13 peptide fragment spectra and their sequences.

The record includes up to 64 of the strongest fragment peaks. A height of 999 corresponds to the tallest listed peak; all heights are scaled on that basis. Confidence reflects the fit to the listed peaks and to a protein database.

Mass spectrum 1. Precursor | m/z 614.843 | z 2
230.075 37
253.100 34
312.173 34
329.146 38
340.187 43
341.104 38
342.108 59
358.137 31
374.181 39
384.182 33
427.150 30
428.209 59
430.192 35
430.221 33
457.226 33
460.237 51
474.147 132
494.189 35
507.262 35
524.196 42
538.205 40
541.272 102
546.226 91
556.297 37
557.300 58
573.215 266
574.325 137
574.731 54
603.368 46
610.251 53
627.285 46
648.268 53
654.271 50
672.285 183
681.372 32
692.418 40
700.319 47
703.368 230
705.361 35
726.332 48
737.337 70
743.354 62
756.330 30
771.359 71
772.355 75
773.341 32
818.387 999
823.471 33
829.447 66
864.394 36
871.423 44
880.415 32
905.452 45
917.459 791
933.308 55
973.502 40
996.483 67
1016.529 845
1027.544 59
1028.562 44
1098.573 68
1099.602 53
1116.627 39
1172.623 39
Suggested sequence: LVVVDENDVVK
Estimated confidence: 0.99
Cleavages seen: 5 of 10
Assignments:
329.146,NDV internal
474.147,DEND internal
557.300,y5-NH3
574.325,y5
703.368,y6
818.387,y7
917.459,y8
1016.529,y9
1098.573,y10-NH3

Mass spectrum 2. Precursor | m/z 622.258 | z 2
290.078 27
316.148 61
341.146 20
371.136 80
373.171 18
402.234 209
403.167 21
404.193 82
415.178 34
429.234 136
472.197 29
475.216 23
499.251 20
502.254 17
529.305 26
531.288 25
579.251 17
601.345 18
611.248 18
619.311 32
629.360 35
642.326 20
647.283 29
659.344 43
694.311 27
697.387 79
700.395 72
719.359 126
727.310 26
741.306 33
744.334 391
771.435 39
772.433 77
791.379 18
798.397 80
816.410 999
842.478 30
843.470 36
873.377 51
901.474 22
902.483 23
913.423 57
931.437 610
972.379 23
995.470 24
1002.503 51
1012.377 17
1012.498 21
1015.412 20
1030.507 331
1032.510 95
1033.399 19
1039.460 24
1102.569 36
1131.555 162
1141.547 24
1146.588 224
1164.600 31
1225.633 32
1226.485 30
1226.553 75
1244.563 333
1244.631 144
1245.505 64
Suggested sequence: [Gln->pyro-Glu]-QVC[Carbamidomethyl]EPENPC[Carbamidomethyl]K
Estimated confidence: 0.90
Cleavages seen: 5 of 9
Assignments:
371.136,b3
404.193,y3
647.283,y5
727.310,y6-NH3
744.334,y6
873.377,y7
1015.412,y8-H2O
1033.399,y8

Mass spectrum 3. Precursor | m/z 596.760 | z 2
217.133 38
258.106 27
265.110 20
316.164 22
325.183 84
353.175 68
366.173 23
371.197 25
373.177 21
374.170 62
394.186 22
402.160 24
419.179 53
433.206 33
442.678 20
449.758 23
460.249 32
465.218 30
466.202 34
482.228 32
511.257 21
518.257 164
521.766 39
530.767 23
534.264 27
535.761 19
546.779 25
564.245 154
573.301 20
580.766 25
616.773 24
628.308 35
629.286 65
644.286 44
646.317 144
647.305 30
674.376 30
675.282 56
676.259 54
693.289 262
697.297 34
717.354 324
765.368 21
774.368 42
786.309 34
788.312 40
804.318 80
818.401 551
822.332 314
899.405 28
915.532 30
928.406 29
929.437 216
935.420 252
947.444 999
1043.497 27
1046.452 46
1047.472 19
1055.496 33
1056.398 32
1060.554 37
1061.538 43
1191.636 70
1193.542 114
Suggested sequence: EQLEEMEER
Estimated confidence: 0.99
Cleavages seen: 5 of 8
Assignments:
258.106,b2
371.197,b3
433.206,y3
482.228,b4-H2O
564.245,y4
629.286,b5
675.282,y5-H2O
676.259,y5-NH3
693.289,y5
804.318,y6-H2O
822.332,y6
935.420,y7
1046.452,y8-NH3

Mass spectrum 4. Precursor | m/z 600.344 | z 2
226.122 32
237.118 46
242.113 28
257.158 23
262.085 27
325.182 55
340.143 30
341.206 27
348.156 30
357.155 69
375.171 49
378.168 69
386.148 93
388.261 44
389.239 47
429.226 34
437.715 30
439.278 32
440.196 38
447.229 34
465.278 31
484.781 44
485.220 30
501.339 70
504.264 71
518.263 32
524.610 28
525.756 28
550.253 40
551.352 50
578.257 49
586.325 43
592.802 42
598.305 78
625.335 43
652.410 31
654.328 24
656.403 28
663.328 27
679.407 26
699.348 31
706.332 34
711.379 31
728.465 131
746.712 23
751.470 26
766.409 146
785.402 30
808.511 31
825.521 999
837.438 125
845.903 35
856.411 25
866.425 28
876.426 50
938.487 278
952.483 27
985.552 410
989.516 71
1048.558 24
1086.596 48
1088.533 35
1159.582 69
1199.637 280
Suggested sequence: ITC[Carbamidomethyl]PQVLIQK
Estimated confidence: 0.99
Cleavages seen: 6 of 9
Assignments:
257.158,y2-H2O
357.155,b3-H2O
375.171,b3
386.148,C[Carbamidomethyl]PQ internal
388.261,y3
485.220,C[Carbamidomethyl]PQV internal
501.339,y4
551.352,PQVLI internal
699.348,b6
728.465,y6
825.521,y7
985.552,y8
1086.596,y9

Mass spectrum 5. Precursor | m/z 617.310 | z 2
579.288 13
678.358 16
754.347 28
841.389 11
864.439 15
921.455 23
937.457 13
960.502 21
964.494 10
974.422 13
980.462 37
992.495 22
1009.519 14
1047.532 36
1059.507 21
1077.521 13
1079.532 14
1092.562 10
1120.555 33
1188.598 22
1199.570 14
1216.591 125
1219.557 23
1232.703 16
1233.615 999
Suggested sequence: WSDNKDDILK
Estimated confidence: 0.90
Cleavages seen: 3 of 9
Assignments:
960.502,y8
974.422,b8
1047.532,y9
1233.615,parent

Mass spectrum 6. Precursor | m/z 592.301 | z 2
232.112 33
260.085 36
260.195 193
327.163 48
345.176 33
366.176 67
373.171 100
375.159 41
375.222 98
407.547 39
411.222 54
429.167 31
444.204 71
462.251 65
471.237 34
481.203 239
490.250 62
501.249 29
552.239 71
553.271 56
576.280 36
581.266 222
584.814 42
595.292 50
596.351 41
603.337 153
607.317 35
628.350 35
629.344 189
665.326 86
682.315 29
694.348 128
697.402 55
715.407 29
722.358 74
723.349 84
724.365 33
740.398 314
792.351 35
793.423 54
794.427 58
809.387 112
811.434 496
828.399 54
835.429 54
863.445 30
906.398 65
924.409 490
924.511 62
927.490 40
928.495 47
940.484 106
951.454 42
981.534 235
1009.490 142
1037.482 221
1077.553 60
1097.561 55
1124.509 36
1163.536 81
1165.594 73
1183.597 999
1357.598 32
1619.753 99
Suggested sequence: RLSYSDSDLK
Estimated confidence: 0.99
Cleavages seen: 5 of 9
Assignments:
260.195,y2
375.222,y3
462.251,y4
607.317,b5
694.348,a6
722.358,b6
792.351,b7-NH3
809.387,b7
906.398,b8-H2O
924.409,b8
1009.490,y9-H2O
1037.482,b9

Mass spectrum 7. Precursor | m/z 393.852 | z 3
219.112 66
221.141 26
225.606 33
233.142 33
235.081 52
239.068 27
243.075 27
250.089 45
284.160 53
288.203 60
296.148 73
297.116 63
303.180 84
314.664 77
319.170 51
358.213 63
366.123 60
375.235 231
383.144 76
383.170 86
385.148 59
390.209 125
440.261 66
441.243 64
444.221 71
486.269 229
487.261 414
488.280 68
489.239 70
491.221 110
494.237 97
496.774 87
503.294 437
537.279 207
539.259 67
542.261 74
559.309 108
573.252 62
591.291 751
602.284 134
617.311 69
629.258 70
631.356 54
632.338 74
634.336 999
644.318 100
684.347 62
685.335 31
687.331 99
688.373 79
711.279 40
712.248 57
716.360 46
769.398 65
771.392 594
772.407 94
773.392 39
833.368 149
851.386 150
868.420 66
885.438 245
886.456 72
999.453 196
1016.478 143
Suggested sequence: YMNHMQSLR
Estimated confidence: 0.99
Cleavages seen: 7 of 8
Assignments:
288.203,y2
358.213,y3-NH3
375.235,y3
486.269,y4-NH3
503.294,y4
617.311,y5-NH3
634.336,y5
771.392,y6
885.438,y7
999.453,y8-NH3
1016.478,y8

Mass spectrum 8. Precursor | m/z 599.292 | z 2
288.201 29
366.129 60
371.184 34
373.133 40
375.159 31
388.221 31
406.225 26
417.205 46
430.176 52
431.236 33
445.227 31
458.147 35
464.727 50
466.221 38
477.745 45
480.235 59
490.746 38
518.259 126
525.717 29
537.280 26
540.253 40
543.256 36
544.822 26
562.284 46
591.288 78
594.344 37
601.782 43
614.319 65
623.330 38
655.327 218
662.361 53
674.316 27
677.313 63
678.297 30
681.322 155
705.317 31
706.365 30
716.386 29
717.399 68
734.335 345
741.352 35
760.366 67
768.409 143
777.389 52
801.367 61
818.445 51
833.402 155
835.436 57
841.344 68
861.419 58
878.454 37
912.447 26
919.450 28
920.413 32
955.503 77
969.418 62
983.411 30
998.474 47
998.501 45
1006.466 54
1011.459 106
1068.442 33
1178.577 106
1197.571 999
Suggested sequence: ENWLHSQQR
Estimated confidence: 0.90
Cleavages seen: 4 of 8
Assignments:
430.176,b3
431.236,y3
477.745,y7^2+
543.256,b4
655.327,y5
768.409,y6
1197.571,parent

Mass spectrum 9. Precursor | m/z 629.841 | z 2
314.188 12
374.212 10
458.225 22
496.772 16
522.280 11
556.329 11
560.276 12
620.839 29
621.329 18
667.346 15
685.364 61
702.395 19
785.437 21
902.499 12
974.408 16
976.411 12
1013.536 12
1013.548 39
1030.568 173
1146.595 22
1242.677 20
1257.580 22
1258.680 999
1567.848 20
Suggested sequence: IDQTVEELRR
Estimated confidence: 0.90
Cleavages seen: 4 of 9
Assignments:
314.188,y2-NH3
458.225,b4
556.329,y4-NH3
620.839,parent-H2O^2+
621.329,parent-NH3^2+
685.364,y5-NH3
702.395,y5
902.499,y7
1013.536,y8-NH3
1030.568,y8
1258.680,parent

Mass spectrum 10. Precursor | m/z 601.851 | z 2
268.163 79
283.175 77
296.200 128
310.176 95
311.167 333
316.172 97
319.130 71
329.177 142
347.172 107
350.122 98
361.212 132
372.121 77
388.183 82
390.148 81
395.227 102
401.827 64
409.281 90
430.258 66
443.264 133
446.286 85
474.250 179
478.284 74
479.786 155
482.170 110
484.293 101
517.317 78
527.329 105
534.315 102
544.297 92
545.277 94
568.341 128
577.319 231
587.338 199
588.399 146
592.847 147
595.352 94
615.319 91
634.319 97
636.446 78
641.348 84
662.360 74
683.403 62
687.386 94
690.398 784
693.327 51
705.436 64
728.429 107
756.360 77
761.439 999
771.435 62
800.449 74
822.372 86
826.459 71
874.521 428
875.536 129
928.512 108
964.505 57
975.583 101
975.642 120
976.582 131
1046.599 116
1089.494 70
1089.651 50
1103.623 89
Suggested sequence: VGATLALMWLK
Estimated confidence: 0.99
Cleavages seen: 7 of 10
Assignments:
311.167,b4-H2O
329.177,b4
544.297,LMWL internal
577.319,y4
592.847,parent-H2O^2+
690.398,y5
761.439,y6
874.521,y7
975.583,y8
1046.599,y9
1103.623,y10

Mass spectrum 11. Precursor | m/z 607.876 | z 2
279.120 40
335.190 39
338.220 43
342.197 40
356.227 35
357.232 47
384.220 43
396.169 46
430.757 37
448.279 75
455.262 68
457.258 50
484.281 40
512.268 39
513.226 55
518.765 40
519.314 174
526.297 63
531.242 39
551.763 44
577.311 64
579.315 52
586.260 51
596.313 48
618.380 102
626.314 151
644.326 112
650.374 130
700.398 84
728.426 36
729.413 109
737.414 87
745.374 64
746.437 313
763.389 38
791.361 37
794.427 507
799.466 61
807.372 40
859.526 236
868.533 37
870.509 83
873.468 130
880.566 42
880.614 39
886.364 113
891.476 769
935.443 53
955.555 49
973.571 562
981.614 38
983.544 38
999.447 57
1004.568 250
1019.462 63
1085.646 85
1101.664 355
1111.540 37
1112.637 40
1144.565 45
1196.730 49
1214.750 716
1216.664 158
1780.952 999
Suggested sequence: IKNLQVALTSK
Estimated confidence: 0.99
Cleavages seen: 9 of 10
Assignments:
335.190,y3
338.220,b3-H2O
356.227,b3
448.279,y4
455.262,NLQV internal
519.314,y5
618.380,y6
728.426,y7-H2O
729.413,y7-NH3
746.437,y7
859.526,y8
880.566,b8
955.555,y9-H2O
973.571,y9
981.614,b9
1101.664,y10
1214.750,parent

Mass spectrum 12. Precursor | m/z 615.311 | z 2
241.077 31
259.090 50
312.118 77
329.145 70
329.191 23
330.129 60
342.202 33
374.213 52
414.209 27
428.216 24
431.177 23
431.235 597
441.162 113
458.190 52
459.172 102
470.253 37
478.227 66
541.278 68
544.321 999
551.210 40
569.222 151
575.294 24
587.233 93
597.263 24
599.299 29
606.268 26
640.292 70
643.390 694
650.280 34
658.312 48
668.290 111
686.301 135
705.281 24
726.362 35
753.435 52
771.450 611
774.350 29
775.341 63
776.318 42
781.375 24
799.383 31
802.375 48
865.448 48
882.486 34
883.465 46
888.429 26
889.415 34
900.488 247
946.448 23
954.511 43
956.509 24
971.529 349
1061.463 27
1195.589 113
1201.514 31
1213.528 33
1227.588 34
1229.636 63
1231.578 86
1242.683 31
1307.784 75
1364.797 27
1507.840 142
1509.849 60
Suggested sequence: EEAEQVLGQAR
Estimated confidence: 0.99
Cleavages seen: 7 of 10
Assignments:
241.077,b2-H2O
259.090,b2
312.118,b3-H2O
329.145,AEQ internal
330.129,b3
374.213,y3
414.209,y4-NH3
428.216,AEQV internal
431.177,a4
431.235,y4
441.162,b4-H2O
458.190,EAEQ internal
459.172,b4
544.321,y5
569.222,b5-H2O
587.233,b5
643.390,y6
668.290,b6-H2O
686.301,b6
771.450,y7
781.375,b7-H2O
799.383,b7
882.486,y8-H2O
883.465,y8-NH3
900.488,y8
954.511,y9-NH3
971.529,y9

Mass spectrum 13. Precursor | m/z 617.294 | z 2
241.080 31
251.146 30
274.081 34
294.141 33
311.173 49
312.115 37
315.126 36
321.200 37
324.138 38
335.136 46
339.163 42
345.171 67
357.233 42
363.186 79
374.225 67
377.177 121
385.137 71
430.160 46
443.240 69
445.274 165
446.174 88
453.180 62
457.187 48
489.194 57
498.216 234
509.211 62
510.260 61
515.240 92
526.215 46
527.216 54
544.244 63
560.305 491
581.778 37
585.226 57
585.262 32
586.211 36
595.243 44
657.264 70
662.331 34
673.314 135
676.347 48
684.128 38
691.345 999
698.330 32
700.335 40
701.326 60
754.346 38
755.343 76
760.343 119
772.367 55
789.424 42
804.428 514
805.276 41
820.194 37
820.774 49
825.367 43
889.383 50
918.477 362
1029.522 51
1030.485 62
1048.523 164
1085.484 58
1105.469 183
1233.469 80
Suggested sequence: GEENLMDAQVK
Estimated confidence: 0.99
Cleavages seen: 5 of 10
Assignments:
430.160,b4
445.274,y4
446.174,MDAQ internal
526.215,b5-NH3
560.305,y5
657.264,b6-NH3
691.345,y6
804.428,y7
918.477,y8
1029.522,y9-H2O
1030.485,y9-NH3

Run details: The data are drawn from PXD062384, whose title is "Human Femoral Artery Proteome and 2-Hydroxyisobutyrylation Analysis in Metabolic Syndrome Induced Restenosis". Source species: Homo sapiens. Proteins were digested with trypsin. Measured on timsTOF Pro. Fragment peaks have been charge-reduced to 1+ wherever their charge could be determined.